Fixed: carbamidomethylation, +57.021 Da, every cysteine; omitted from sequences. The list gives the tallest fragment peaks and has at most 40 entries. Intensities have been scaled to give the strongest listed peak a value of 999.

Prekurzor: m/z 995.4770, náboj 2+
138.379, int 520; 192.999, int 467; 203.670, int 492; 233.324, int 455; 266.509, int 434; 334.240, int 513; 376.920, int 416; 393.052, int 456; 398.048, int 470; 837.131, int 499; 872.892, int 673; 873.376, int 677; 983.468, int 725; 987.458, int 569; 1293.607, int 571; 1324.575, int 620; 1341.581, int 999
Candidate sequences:
1. RPGQINAMDNEDFANAVK [60%]
Identified fragments:
  1324.58 y12
  983.47 b9
  1341.58 b12
  872.89 b16²⁺

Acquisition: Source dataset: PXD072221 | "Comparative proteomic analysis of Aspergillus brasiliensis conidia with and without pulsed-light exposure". Taxon: Aspergillus brasiliensis CBS 101740. Experimental condition: strain: CBS 101740; material: conidia; treatment: pulsed light; dose: 1.24 J/cm2. The peptides come from proteins digested with trypsin. The instrument used was Q Exactive HF.